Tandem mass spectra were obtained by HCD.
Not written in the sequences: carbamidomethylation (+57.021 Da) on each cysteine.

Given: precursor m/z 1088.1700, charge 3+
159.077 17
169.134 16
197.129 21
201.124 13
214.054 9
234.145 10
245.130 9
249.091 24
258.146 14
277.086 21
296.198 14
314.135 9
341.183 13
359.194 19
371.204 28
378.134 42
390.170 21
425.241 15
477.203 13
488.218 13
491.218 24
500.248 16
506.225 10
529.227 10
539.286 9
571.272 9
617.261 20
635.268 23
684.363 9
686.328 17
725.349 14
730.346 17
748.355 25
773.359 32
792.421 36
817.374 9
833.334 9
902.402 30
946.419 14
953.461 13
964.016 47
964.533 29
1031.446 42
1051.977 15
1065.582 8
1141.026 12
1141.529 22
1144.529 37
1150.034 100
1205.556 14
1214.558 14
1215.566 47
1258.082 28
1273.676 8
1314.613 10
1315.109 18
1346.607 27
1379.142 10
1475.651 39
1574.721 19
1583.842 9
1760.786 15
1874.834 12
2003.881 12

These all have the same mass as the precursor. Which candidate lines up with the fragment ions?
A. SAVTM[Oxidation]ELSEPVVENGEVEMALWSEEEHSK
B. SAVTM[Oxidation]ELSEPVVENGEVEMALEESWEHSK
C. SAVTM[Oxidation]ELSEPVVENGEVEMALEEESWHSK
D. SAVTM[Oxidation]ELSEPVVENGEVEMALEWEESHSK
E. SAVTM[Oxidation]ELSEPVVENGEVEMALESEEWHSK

Chosen: B (SAVTM[Oxidation]ELSEPVVENGEVEMALEESWEHSK). Matching b and y ions: 24 for A, 27 for B, 25 for C, 24 for D and 25 for E.

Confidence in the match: high, 99%
Matched peaks: 234.145 -> y2; 371.204 -> y3; 500.248 -> y4; 686.328 -> y5; 773.359 -> y6; 902.402 -> y7; 1031.446 -> y8; 1144.529 -> y9; 1215.566 -> y10; 1346.607 -> y11; 1475.651 -> y12; 1574.721 -> y13; 1760.786 -> y15; 1874.834 -> y16; 2003.881 -> y17; 1051.977 -> y18++; 1150.034 -> y20++; 1214.558 -> y21++; 1258.082 -> y22++; 1314.613 -> y23++; 1379.142 -> y24++; 159.077 -> b2; 258.146 -> b3; 359.194 -> b4; 506.225 -> b5; 635.268 -> b6; 748.355 -> b7; 1141.026 -> y20-H2O++; 1141.529 -> y20-NH3++; 1205.556 -> y21-H2O++; 341.183 -> b4-H2O; 488.218 -> b5-H2O; 571.272 -> b6-CH4SO; 617.261 -> b6-H2O; 684.363 -> b7-CH4SO; 730.346 -> b7-H2O; 817.374 -> b8-H2O; 946.419 -> b9-H2O; 169.134 -> internal PV-CO; 197.129 -> internal PV; 201.124 -> internal VT; 249.091 -> internal TM[Oxidation]; 277.086 -> internal M[Oxidation]E; 296.198 -> internal PVV; 314.135 -> internal SEP; 378.134 -> internal TM[Oxidation]E; 390.170 -> internal M[Oxidation]EL; 425.241 -> internal EPVV; 477.203 -> internal VTM[Oxidation]E; 491.218 -> internal TM[Oxidation]EL; 539.286 -> internal PVVEN; 1315.109 -> y23++ M+1